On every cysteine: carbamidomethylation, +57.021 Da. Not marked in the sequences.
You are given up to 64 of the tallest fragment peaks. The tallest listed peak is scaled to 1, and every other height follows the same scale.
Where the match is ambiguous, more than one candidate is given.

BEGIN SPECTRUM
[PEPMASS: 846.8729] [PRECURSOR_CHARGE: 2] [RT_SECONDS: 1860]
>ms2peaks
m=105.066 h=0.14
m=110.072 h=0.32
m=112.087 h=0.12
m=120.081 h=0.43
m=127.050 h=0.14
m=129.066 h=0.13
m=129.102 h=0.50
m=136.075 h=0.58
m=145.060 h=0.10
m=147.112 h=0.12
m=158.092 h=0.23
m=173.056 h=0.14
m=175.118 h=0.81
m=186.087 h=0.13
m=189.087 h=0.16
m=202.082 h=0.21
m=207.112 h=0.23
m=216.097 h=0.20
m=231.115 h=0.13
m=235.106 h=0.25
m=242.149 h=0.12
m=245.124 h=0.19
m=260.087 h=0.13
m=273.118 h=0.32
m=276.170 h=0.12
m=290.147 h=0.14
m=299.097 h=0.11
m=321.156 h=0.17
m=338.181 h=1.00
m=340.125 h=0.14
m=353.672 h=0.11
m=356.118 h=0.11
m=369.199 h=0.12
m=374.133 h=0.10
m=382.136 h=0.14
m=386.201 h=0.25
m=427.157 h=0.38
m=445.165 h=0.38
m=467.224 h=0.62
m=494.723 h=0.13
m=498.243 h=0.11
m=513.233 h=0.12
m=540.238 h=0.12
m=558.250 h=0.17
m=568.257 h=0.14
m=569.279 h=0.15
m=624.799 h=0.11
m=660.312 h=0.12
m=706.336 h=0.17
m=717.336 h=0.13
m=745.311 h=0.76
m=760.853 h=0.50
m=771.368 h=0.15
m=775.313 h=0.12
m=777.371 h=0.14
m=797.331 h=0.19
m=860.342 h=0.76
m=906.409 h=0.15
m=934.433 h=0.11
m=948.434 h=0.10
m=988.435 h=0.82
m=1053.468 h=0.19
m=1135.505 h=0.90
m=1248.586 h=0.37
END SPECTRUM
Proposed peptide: GDSGGALFKDYDEYR (confidence 90%)
Modified residues: none
Elemental formula: C74H105N19O27
Error: -6.8 ppm
Bonds covered: 11 of 14
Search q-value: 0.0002
Organism: Salmo salar
Observed mass: 1691.731 Da
Fragment assignments:
175.118,y1
338.181,y2
467.224,y3
745.311,y5
860.342,y6
988.435,y7
494.723,y7^2
1135.505,y8
568.257,y8^2
1248.586,y9
624.799,y9^2
660.312,y10^2
717.336,y12^2
760.853,y13^2
173.056,b2
260.087,b3
374.133,b5
445.165,b6
558.250,b7
948.434,b10
158.092,y1-NH3
321.156,y2-NH3
299.097,b4-H2O
356.118,b5-H2O
427.157,b6-H2O
540.238,b7-H2O
145.060,a2
129.066,internal GA
186.087,internal GGA
202.082,internal SGG
242.149,internal GAL
273.118,internal SGGA
276.170,internal FK
112.087,imm. R-NH3
120.081,imm. F
136.075,imm. Y

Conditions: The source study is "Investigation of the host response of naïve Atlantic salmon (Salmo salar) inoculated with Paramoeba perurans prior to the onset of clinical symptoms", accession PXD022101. Species: Salmo salar. Conditions of this sample: material: blood serum. Digestion protease: trypsin. Instrument: Q Exactive; fragmentation: HCD.